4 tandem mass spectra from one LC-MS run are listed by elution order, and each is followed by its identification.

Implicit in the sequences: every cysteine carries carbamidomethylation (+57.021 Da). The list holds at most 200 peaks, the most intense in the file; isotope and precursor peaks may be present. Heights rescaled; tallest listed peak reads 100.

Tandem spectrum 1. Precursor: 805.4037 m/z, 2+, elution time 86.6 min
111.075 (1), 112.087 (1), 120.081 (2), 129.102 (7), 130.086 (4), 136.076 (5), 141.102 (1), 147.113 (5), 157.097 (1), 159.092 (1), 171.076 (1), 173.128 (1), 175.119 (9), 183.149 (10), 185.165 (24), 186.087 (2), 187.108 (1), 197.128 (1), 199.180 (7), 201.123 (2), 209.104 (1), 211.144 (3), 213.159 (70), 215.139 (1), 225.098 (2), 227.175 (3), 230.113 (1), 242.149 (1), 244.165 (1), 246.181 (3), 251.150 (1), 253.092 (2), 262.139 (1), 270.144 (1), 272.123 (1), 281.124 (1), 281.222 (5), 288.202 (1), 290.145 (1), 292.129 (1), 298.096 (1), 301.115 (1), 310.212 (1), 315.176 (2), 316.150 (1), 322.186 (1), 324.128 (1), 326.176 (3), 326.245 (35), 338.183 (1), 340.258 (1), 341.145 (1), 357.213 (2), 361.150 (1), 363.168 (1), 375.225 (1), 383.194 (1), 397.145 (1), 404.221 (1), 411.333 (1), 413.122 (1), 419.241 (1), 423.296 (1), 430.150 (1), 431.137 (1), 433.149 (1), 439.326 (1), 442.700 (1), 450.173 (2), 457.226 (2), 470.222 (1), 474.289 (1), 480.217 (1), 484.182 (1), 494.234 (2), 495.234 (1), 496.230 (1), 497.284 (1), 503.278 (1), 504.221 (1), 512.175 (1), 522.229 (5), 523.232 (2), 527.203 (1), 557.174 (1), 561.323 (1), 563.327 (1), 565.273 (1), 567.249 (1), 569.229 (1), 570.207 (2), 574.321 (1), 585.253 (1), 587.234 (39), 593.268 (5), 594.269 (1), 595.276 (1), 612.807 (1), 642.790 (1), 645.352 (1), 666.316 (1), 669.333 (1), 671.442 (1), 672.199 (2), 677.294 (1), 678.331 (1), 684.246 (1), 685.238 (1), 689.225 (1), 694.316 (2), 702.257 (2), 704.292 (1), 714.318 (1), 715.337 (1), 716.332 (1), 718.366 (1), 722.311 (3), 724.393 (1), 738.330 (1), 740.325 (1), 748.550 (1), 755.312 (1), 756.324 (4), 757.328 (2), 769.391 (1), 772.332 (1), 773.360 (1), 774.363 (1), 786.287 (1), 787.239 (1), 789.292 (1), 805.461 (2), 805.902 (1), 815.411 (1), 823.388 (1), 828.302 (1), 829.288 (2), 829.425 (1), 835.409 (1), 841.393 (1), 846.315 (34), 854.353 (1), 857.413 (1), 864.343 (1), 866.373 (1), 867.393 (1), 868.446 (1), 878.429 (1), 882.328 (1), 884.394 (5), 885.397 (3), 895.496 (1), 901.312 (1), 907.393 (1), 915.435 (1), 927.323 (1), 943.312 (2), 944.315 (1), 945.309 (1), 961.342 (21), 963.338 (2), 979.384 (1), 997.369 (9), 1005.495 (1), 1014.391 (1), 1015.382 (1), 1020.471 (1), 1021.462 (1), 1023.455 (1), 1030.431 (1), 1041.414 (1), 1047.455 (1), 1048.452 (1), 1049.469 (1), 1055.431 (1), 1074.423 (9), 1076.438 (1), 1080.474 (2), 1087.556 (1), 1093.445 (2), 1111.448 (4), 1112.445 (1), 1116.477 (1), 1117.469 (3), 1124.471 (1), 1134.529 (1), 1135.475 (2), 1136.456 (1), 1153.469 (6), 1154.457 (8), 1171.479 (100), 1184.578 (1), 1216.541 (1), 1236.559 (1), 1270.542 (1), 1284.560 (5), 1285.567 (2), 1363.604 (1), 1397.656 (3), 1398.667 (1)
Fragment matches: 175.119 (y1+), 290.145 (y2+), 450.173 (y3+), 587.234 (y4+), 702.257 (y5+), 789.292 (y6+), 846.315 (y7+), 961.342 (y8+), 1074.423 (y9+), 1171.479 (y10+), 1284.560 (y11+), 642.790 (y11++), 1397.656 (y12+), 213.159 (b2+), 326.245 (b3+), 439.326 (b4+), 433.149 (y3-NH3+), 569.229 (y4-H2O+), 570.207 (y4-NH3+), 684.246 (y5-H2O+), 685.238 (y5-NH3+), 828.302 (y7-H2O+), 829.288 (y7-NH3+), 1153.469 (y10-H2O+), 1154.457 (y10-NH3+), 185.165 (a2+), 411.333 (a4+), 183.149 (internal IP-CO), 199.180 (internal IL-CO), 211.144 (internal IP), 225.098 (internal DH-CO), 227.175 (internal IL), 253.092 (internal DH), 298.096 (internal HC), 340.258 (internal ILI), 383.194 (internal PIDG), 397.145 (internal GSDH), 413.122 (internal DHC), 470.222 (internal PIDGS), 585.253 (internal PIDGSD), 112.087 (immonium R-NH3), 1285.567 (y11+ isotope), 1398.667 (y12+ isotope)
ID: VILIPIDGSDHCDR (high, 99%)
Calculated monoisotopic mass: 1608.7930 Da; Bonds covered: 12 of 13; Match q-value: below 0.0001; Observed mass: 1608.793 Da

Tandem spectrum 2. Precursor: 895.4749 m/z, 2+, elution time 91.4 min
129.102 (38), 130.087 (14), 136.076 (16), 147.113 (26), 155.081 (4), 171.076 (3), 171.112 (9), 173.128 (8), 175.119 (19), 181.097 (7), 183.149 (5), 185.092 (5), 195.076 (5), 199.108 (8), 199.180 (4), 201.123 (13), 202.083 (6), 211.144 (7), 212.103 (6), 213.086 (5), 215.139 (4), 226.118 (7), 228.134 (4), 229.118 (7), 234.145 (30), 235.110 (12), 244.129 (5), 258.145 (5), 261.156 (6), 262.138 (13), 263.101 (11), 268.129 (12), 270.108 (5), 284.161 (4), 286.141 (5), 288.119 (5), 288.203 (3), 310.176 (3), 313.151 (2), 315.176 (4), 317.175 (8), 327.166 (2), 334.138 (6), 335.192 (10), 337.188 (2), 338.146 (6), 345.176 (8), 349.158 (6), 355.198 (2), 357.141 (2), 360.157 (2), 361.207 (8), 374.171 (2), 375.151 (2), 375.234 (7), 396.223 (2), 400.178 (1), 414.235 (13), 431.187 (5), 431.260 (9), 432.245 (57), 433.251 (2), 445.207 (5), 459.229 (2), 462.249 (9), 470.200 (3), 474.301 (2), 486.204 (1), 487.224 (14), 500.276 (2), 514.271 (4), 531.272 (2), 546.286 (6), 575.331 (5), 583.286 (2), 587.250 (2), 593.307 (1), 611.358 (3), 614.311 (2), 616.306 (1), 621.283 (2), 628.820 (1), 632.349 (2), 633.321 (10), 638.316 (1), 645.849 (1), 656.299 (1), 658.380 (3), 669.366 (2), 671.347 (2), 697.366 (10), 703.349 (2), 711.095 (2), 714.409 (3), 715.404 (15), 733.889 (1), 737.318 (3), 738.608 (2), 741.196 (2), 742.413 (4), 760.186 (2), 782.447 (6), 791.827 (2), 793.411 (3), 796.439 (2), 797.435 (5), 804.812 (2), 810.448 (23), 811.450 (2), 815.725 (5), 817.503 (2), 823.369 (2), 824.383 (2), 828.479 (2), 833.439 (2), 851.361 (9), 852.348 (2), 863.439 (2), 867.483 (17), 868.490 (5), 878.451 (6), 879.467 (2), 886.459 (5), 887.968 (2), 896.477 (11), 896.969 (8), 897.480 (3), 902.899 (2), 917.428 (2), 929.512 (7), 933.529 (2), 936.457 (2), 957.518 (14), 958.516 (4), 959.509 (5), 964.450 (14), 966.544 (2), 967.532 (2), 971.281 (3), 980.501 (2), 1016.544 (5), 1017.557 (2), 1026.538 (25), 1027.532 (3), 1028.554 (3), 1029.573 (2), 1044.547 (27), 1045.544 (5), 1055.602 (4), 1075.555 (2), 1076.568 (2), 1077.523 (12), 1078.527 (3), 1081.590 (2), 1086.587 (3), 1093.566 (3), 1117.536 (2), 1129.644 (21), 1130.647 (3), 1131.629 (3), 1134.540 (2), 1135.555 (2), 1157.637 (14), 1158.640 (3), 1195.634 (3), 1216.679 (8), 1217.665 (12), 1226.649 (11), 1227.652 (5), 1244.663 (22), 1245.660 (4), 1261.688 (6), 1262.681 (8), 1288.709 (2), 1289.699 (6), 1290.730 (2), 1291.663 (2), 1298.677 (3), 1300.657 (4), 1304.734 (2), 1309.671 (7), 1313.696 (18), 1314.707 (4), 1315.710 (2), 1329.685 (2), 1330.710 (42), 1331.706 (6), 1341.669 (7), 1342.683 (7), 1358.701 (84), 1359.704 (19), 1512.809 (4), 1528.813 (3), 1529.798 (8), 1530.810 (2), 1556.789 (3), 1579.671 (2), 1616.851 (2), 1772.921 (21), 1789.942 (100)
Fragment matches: 147.113 (y1+), 234.145 (y2+), 335.192 (y3+), 432.245 (y4+), 546.286 (y5+), 633.321 (y6+), 833.439 (y8+), 980.501 (y9+), 202.083 (b2+), 487.224 (b4+), 697.366 (b6+), 810.448 (b7+), 957.518 (b8+), 1044.547 (b9+), 1157.637 (b10+), 1244.663 (b11+), 1358.701 (b12+), 1556.789 (b14+), 129.102 (y1-H2O+), 130.087 (y1-NH3+), 414.235 (y4-H2O+), 470.200 (b4-NH3+), 793.411 (b7-NH3+), 1026.538 (b9-H2O+), 514.271 (b9-NH3++), 1226.649 (b11-H2O+), 1341.669 (b12-NH3+), 671.347 (b12-NH3++), 459.229 (a4+), 669.366 (a6+), 782.447 (a7+), 1129.644 (a10+), 1330.710 (a12+), 1528.813 (a14+), 1789.942 (precursor+), 268.129 (internal PTS-H2O), 286.141 (internal PTS), 313.151 (internal NPT), 433.251 (y4+ isotope), 811.450 (b7+ isotope), 958.516 (b8+ isotope), 1027.532 (b9-H2O+ isotope), 1045.544 (b9+ isotope), 1130.647 (a10+ isotope), 1158.640 (b10+ isotope), 1227.652 (b11-H2O+ isotope), 1245.660 (b11+ isotope), 1331.706 (a12+ isotope), 1342.683 (b12-NH3+ isotope), 1359.704 (b12+ isotope)
ID: NSERPIIFSLSNPTSK (high, 99%)
Calculated monoisotopic mass: 1788.9370 Da; Bonds covered: 12 of 15; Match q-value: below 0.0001; Observed mass: 1788.935 Da

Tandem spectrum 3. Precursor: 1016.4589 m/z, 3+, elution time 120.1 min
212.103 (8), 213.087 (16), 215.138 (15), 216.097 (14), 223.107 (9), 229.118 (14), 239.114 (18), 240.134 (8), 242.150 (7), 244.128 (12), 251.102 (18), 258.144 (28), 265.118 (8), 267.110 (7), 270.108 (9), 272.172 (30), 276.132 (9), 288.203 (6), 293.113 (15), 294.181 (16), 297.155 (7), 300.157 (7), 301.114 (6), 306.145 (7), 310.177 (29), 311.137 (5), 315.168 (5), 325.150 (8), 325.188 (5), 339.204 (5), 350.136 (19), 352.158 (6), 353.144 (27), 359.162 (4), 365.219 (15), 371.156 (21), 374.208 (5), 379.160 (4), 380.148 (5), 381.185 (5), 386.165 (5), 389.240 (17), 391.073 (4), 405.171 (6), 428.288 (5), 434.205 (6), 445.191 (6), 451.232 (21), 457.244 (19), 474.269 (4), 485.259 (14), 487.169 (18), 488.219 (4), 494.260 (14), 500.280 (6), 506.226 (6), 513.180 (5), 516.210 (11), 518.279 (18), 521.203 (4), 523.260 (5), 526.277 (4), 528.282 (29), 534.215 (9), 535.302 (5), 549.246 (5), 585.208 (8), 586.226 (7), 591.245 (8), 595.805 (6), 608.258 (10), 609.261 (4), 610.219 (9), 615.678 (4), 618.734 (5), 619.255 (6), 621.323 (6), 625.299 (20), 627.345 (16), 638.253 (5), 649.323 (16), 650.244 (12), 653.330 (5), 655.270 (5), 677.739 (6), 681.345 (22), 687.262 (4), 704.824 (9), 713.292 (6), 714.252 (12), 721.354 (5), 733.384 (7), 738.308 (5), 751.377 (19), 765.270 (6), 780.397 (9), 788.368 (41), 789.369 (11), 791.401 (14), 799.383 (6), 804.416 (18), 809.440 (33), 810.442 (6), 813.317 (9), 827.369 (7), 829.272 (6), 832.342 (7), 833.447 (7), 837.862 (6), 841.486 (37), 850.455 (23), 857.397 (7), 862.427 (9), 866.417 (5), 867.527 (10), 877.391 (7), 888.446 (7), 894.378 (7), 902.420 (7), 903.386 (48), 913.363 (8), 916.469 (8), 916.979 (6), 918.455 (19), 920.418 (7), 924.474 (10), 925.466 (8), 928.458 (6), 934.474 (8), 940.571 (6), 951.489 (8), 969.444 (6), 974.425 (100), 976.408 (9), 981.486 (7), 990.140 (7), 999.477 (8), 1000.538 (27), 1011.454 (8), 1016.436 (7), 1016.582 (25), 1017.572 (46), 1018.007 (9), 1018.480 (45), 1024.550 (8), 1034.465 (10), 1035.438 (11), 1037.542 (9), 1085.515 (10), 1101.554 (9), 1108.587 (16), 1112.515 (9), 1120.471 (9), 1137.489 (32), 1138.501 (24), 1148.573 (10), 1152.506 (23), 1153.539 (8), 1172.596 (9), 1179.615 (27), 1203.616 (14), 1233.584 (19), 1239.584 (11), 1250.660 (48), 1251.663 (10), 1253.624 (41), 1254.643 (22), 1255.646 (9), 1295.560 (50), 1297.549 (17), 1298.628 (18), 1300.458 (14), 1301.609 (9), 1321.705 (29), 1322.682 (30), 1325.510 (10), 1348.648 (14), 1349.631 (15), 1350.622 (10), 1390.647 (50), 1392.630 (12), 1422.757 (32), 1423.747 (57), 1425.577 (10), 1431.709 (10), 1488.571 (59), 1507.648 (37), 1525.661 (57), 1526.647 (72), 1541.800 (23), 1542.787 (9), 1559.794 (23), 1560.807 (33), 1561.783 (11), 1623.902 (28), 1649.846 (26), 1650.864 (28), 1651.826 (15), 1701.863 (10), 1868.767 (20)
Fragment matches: 389.240 (y3+), 518.279 (y4+), 681.345 (y5+), 809.440 (y6+), 924.474 (y7+), 1037.542 (y8+), 1108.587 (y9+), 1179.615 (y10+), 1250.660 (y11+), 1321.705 (y12+), 1422.757 (y13+), 1559.794 (y14+), 780.397 (y14++), 301.114 (b3+), 585.208 (b5+), 293.113 (b5++), 714.252 (b6+), 829.272 (b7+), 1488.571 (b13+), 813.317 (b14++), 1868.767 (b17+), 258.144 (y2-H2O+), 500.280 (y4-H2O+), 1541.800 (y14-H2O+), 1101.554 (y20-NH3++), 1300.458 (b11-H2O+), 1325.510 (b12-CH4SO+), 244.128 (internal TAA), 300.157 (internal ALD), 315.168 (internal TAAA), 381.185 (internal HTAA), 513.180 (internal HEDM), 810.442 (y6+ isotope), 1251.663 (y11+ isotope), 1560.807 (y14+ isotope)
ID: NADM(ox)HEDMQETAVHTAAAALDKYEIEK (fairly high, 90%); NADMHEDM(ox)QETAVHTAAAALDKYEIEK (very low, 5%)
Calculated monoisotopic mass: 3046.3648 Da; Bonds covered: 16 of 26; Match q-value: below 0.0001; Observed mass: 3046.355 Da

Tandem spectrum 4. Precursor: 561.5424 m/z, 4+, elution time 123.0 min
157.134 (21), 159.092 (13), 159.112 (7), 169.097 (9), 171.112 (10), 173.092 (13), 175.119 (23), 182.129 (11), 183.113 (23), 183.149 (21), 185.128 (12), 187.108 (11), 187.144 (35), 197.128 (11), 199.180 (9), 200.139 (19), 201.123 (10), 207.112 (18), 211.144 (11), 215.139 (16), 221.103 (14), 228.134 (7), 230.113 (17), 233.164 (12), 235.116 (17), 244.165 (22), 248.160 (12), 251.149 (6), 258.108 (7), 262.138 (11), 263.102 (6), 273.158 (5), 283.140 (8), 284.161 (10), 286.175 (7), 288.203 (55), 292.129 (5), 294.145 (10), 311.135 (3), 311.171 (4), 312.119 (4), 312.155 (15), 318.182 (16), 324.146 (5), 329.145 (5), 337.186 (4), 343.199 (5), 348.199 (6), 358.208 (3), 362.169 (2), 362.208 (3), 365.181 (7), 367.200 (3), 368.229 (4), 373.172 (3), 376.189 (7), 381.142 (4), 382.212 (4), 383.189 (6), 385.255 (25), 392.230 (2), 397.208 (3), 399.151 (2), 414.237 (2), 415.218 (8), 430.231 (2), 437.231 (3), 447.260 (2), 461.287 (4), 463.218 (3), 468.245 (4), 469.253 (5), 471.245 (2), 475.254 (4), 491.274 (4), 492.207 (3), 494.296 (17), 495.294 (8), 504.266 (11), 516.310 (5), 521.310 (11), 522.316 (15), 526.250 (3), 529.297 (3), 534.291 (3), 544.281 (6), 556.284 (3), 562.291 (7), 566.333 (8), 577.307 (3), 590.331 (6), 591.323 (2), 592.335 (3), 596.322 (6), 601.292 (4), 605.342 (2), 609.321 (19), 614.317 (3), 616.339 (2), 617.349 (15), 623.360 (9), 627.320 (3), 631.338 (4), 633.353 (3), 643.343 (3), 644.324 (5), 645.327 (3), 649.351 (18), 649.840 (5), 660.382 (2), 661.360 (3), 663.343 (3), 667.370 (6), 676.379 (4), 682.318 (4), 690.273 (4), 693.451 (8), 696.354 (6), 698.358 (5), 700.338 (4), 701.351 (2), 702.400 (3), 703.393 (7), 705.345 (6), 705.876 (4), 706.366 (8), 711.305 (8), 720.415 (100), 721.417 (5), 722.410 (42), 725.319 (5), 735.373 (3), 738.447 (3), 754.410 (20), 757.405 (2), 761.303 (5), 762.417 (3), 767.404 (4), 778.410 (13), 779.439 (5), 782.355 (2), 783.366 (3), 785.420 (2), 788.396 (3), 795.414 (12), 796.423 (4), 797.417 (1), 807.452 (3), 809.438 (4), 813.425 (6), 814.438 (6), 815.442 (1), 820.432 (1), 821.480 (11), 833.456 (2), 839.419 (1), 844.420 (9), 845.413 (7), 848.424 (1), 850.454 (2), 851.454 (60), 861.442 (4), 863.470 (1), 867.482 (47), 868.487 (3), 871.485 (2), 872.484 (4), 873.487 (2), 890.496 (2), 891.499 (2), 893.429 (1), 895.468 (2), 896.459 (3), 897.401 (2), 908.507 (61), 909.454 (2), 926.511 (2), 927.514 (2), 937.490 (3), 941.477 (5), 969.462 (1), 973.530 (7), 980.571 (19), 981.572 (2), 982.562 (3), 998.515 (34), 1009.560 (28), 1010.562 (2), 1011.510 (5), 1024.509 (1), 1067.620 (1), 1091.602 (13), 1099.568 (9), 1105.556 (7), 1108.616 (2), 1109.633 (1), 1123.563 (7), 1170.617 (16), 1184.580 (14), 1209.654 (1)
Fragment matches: 175.119 (y1+), 288.203 (y2+), 385.255 (y3+), 522.316 (y4+), 623.360 (y5+), 720.415 (y6+), 867.482 (y7+), 980.571 (y8+), 1108.616 (y9+), 605.342 (y10++), 676.379 (y12++), 492.207 (b4+), 368.229 (y3-NH3+), 702.400 (y6-H2O+), 703.393 (y6-NH3+), 850.454 (y7-NH3+), 1091.602 (y9-NH3+), 667.370 (y12-H2O++), 761.303 (b7-H2O+), 207.112 (a2+), 311.135 (internal QEA-H2O), 329.145 (internal QEA), 343.199 (internal TQL), 414.237 (internal ATQL), 721.417 (y6+ isotope), 868.487 (y7+ isotope), 981.572 (y8+ isotope)
ID: AYQEASEIAATQLFPTHPIR (fairly high, 90%)
Calculated monoisotopic mass: 2242.1382 Da; Bonds covered: 12 of 19; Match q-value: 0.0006; Observed mass: 2242.140 Da

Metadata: Species of origin: Schistosoma mansoni. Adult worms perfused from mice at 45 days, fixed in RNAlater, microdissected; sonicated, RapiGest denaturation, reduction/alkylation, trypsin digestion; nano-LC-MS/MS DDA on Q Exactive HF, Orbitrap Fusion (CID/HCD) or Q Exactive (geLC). Proteolytic enzyme: trypsin.